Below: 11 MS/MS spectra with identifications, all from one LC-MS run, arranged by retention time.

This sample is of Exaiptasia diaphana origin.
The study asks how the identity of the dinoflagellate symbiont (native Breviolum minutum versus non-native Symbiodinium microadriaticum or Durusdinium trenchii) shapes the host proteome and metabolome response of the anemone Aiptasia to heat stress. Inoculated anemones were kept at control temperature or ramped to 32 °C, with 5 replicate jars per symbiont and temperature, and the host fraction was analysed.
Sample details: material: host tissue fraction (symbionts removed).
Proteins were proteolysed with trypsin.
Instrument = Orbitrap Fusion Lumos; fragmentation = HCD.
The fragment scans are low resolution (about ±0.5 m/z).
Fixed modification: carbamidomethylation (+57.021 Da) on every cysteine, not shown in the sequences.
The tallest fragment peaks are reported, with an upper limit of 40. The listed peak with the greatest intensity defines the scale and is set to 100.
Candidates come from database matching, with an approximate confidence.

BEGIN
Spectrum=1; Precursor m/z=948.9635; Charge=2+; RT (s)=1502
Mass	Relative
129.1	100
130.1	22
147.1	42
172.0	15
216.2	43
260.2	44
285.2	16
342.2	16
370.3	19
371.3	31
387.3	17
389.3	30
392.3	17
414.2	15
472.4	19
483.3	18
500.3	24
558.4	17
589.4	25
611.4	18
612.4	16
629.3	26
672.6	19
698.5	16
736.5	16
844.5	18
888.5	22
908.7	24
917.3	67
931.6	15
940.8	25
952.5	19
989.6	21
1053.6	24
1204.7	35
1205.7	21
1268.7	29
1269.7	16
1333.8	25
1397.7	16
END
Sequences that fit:
  SKGNLESQTSEM[+15.9949]SIEIK [very strong, 99%]
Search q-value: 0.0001 | Precursor neutral mass: 1895.912 Da
Identified fragments: {"129.1": "y1-H2O", "147.1": "y1", "216.2": "b2", "260.2": "y2", "370.3": "b4-NH3", "371.3": "y3-H2O", "387.3": "b4", "389.3": "y3", "472.4": "a5", "483.3": "b5-NH3", "500.3": "b5", "589.4": "y5", "611.4": "b6-H2O", "629.3": "b6", "698.5": "b13(2+) or b7-H2O", "736.5": "y6", "844.5": "b8", "952.5": "y8", "1053.6": "y9", "1268.7": "y11", "1269.7": "y11 isotope", "1397.7": "y12"}

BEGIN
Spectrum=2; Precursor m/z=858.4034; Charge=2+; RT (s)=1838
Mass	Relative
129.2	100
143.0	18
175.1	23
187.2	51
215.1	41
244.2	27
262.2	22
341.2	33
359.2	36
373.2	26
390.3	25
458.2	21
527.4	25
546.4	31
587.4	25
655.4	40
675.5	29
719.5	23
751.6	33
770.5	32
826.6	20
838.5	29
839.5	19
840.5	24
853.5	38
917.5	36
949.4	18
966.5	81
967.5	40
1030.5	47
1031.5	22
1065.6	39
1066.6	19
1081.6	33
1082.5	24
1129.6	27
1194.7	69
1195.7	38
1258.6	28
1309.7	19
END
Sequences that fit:
  DVSGVEVLM[+15.9949]DQHQSR [very strong, 99%]
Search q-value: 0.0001 | Precursor neutral mass: 1714.792 Da
Identified fragments: {"175.1": "y1", "187.2": "a2", "215.1": "b2", "244.2": "y2-H2O", "262.2": "y2", "341.2": "b4-H2O", "359.2": "b4", "373.2": "y3-NH3", "390.3": "y3", "458.2": "b5", "527.4": "y4", "587.4": "b6", "655.4": "y5", "751.6": "y13(2+)", "770.5": "y6", "917.5": "y7", "1030.5": "y8", "1031.5": "y8 isotope", "1129.6": "y9", "1258.6": "y10", "1309.7": "b12-NH3"}

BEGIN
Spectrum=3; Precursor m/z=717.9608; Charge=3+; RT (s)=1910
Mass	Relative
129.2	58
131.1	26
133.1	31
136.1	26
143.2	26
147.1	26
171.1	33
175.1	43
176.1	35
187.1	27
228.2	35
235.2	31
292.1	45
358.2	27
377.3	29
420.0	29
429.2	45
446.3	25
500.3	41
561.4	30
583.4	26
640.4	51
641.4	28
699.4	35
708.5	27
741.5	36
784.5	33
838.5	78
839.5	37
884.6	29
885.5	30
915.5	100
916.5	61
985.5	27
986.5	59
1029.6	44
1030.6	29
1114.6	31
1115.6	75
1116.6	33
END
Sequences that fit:
  GAVSTDNYCADCPTGAYSSR [strong, 90%]
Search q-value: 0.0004 | Precursor neutral mass: 2150.861 Da
Identified fragments: {"129.2": "b2", "136.1": "immonium Y", "175.1": "y1", "228.2": "b3", "420.0": "y8(2+)", "583.4": "y5", "640.4": "y6", "641.4": "y6 isotope", "741.5": "y7", "838.5": "y8", "839.5": "y8 isotope"}

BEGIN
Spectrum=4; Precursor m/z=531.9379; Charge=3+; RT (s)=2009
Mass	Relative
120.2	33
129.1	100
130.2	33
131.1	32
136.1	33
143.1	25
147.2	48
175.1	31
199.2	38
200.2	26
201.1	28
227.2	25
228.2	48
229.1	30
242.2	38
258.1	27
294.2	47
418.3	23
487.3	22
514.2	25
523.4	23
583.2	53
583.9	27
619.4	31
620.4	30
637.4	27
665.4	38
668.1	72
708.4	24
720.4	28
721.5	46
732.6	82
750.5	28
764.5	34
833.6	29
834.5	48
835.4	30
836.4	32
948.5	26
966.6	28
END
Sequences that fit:
  LQEEKDSVELEFK [very strong, 99%]
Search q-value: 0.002 | Precursor neutral mass: 1592.792 Da
Identified fragments: {"120.2": "immonium F", "129.1": "y1-H2O", "147.2": "y1", "242.2": "b2", "294.2": "y2", "665.4": "y5", "764.5": "y6", "948.5": "y8-H2O", "966.6": "y8"}

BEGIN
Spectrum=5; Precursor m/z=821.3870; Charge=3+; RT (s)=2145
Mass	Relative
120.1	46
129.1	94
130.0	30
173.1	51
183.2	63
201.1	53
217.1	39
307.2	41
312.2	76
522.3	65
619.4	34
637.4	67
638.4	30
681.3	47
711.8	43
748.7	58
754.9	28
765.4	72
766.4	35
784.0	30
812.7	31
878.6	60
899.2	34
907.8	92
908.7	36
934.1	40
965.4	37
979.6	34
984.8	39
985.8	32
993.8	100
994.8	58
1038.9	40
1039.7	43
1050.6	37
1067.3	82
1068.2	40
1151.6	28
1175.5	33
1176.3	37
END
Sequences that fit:
  LSEFGDGNFKTDTATLKDTNCK [very strong, 99%]
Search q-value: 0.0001 | Precursor neutral mass: 2461.139 Da
Identified fragments: {"120.1": "immonium F", "129.1": "y1-H2O", "173.1": "a2", "183.2": "b2-H2O", "201.1": "b2", "307.2": "y2", "312.2": "b3-H2O", "522.3": "y4", "637.4": "y5", "638.4": "y5 isotope", "711.8": "y19(3+)", "748.7": "y13(2+)", "754.9": "y20(3+)", "765.4": "y6", "766.4": "y6 isotope", "784.0": "y21(3+) or b15-H2O(2+)", "878.6": "y7", "907.8": "y16(2+)", "965.4": "y17(2+)", "979.6": "y8", "993.8": "y18(2+)", "1050.6": "y9", "1067.3": "y19(2+)", "1151.6": "y10", "1175.5": "y21(2+)"}

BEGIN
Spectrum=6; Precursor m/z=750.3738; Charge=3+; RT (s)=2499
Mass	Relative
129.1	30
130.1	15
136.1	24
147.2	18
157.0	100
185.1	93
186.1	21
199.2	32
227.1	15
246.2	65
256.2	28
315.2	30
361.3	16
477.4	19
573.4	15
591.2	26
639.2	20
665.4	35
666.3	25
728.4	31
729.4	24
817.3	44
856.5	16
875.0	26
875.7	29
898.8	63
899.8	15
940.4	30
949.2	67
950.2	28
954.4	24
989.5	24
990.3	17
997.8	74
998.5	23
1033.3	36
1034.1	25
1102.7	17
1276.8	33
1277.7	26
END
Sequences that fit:
  ALAPTYDQLGEAYKHTEDVK [very strong, 99%]
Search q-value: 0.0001 | Precursor neutral mass: 2248.100 Da
Identified fragments: {"129.1": "y1-H2O", "136.1": "immonium Y", "147.2": "y1", "157.0": "a2", "185.1": "b2", "246.2": "y2", "256.2": "b3", "361.3": "y3", "591.2": "y5", "639.2": "y11(2+)", "665.4": "y17(3+)", "728.4": "y6", "817.3": "y14(2+)", "856.5": "y7", "898.8": "y15(2+)", "949.2": "y16(2+)", "997.8": "y17(2+)", "1033.3": "y18(2+)", "1276.8": "y11", "1277.7": "y11 isotope"}

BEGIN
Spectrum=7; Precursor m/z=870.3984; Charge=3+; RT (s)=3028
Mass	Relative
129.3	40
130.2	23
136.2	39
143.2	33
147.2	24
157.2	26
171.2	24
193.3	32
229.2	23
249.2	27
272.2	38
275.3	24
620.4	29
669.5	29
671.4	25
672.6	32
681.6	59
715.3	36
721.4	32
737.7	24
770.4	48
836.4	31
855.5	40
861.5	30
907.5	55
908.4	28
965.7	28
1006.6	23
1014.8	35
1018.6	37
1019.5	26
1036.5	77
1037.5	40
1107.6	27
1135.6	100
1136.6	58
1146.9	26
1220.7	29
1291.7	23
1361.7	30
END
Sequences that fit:
  M[+15.9949]TVAHLWYDNNIVEADTSEEQK [very strong, 99%]
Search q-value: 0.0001 | Precursor neutral mass: 2608.173 Da
Identified fragments: {"129.3": "y1-H2O", "136.2": "immonium Y", "147.2": "y1", "249.2": "b2", "275.3": "y2", "620.4": "y5", "669.5": "b6", "672.6": "b11-H2O(2+)", "681.6": "b11(2+)", "721.4": "y6", "737.7": "b12(2+)", "836.4": "y7", "855.5": "b7", "907.5": "y8", "908.4": "y8 isotope", "1018.6": "b8", "1036.5": "y9", "1037.5": "y9 isotope", "1135.6": "y10", "1136.6": "y10 isotope", "1361.7": "b11"}

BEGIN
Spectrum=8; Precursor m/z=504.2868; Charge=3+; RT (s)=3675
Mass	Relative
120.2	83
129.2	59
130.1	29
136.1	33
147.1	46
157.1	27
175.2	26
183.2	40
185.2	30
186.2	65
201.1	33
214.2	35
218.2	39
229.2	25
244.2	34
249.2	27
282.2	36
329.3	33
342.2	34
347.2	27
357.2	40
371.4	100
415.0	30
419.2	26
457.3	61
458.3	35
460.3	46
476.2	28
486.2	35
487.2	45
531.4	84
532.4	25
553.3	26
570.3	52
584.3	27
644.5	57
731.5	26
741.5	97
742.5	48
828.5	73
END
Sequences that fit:
  NVQDLISPLAIEAK [very strong, 99%]
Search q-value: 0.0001 | Precursor neutral mass: 1509.839 Da
Identified fragments: {"129.2": "y1-H2O", "147.1": "y1", "186.2": "a2", "214.2": "b2", "218.2": "y2", "229.2": "b4(2+)", "342.2": "b3", "347.2": "y3", "371.4": "y7(2+)", "415.0": "y8(2+)", "457.3": "b4", "460.3": "y4", "531.4": "y5", "532.4": "y5 isotope", "553.3": "b5-NH3", "570.3": "b5", "644.5": "y6", "741.5": "y7", "742.5": "y7 isotope", "828.5": "y8"}

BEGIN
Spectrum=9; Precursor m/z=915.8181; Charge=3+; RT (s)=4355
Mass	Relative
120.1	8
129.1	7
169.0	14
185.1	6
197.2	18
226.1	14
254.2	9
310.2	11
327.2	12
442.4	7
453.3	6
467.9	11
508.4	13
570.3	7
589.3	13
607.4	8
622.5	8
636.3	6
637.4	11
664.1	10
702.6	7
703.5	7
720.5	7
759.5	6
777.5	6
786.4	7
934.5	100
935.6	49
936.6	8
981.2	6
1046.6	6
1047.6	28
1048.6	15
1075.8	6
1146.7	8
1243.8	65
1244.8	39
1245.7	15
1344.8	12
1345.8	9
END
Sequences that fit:
  GTIYTALGAGVGDPQTPVLPSIEGIYR [strong, 90%]
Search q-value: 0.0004 | Precursor neutral mass: 2744.432 Da
Identified fragments: {"226.1": "y3(2+)", "254.2": "b3-H2O", "453.3": "b10(2+)", "467.9": "y8(2+)", "508.4": "y4", "589.3": "b6-H2O or b13(2+)", "607.4": "b6", "622.5": "y11(2+)", "637.4": "y5", "702.6": "b7-H2O", "720.5": "b7", "759.5": "b8-H2O", "777.5": "b8", "934.5": "y8", "935.6": "y8 isotope", "1047.6": "y9", "1048.6": "y9 isotope", "1146.7": "y10", "1243.8": "y11", "1244.8": "y11 isotope", "1344.8": "y12", "1345.8": "y12 isotope"}

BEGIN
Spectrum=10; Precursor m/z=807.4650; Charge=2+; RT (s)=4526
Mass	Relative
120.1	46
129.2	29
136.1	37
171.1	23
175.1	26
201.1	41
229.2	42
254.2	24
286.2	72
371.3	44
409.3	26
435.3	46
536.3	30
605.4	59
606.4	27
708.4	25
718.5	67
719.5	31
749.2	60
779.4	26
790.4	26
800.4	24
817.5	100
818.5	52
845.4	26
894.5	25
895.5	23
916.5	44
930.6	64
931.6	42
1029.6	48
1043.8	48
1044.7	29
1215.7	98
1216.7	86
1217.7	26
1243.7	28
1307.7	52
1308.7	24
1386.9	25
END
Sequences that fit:
  VEGIGDLIVLGLPYR [very strong, 99%]
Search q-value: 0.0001 | Precursor neutral mass: 1612.915 Da
Identified fragments: {"136.1": "immonium Y", "175.1": "y1", "201.1": "a2", "229.2": "b2", "286.2": "b3", "371.3": "a4", "409.3": "y7(2+)", "435.3": "y3", "605.4": "y5", "606.4": "y5 isotope", "718.5": "y6", "719.5": "y6 isotope", "779.4": "b8-H2O", "817.5": "y7", "818.5": "y7 isotope", "930.6": "y8", "931.6": "y8 isotope", "1043.8": "y9", "1044.7": "y9 isotope", "1215.7": "y11", "1216.7": "y11 isotope"}

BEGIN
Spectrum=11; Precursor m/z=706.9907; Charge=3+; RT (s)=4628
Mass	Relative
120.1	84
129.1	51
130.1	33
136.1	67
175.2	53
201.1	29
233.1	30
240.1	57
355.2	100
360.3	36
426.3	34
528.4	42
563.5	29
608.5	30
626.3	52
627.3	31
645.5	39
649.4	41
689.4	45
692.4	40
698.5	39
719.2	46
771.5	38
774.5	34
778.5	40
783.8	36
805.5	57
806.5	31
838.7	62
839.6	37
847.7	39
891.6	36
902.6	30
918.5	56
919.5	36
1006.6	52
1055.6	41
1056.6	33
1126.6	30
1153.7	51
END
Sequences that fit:
  [-17.0265]-QQDAQEFYAHLLECIDR [very strong, 99%]
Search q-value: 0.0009 | Precursor neutral mass: 2117.950 Da
Identified fragments: {"120.1": "immonium F", "136.1": "immonium Y", "175.2": "y1", "240.1": "b2", "355.2": "b3", "426.3": "b4", "528.4": "y8(2+)", "563.5": "y9(2+) or y4", "645.5": "y10(2+)", "692.4": "y5", "719.2": "y11(2+)", "783.8": "y12(2+)", "805.5": "y6", "806.5": "y6 isotope", "847.7": "y13(2+)", "918.5": "y7", "919.5": "y7 isotope", "1055.6": "y8", "1056.6": "y8 isotope", "1126.6": "y9"}